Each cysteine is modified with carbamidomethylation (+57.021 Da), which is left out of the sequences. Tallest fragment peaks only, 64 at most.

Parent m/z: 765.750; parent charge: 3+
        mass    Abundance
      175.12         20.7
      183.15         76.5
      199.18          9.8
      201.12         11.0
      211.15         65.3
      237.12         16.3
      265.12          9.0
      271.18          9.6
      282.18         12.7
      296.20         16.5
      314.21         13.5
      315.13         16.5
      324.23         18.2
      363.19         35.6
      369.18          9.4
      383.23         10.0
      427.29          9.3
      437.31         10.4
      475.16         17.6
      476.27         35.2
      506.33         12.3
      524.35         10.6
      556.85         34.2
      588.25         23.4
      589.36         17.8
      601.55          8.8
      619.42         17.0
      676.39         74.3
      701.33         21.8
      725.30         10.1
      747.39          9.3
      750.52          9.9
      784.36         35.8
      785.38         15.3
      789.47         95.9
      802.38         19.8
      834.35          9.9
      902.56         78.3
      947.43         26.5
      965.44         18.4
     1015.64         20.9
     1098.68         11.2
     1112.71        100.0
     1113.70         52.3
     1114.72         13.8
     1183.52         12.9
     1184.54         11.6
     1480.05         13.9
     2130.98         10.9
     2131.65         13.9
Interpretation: AGADCIITYFAPLILSIISEK [very high]
Modifications: only the fixed ones | Theoretical neutral mass: 2294.2232 Da | Explained intensity: 68% | Backbone bonds with an ion: 14 of 20 | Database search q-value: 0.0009 | Observed mass: 2294.228 Da
Annotated peaks: 363.19 y3, 476.27 y4, 589.36 y5, 676.39 y6, 789.47 y7, 902.56 y8, 1015.64 y9, 556.85 y10^2+, 315.13 b4, 475.16 b5, 588.25 b6, 701.33 b7, 802.38 b8, 965.44 b9, 784.36 b8-H2O, 947.43 b9-H2O, 183.15 PL-CO internal, 201.12 LS internal, 211.15 PL internal, 237.12 TY-CO internal, 265.12 TY internal, 282.18 APL internal, 296.20 ILS-H2O internal, 314.21 ILS internal, 324.23 PLI internal, 427.29 LILS internal, 437.31 PLIL internal, 524.35 PLILS internal

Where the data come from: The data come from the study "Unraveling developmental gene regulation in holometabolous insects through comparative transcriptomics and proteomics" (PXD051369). The sample was obtained from Bombyx mori. Conditions of this sample: material: whole animal; time: pupa, day 3 post-pupation; stage: pupa. The protease here was trypsin. For these measurements the instrument was Orbitrap Exploris 480 and fragmentation was done by HCD.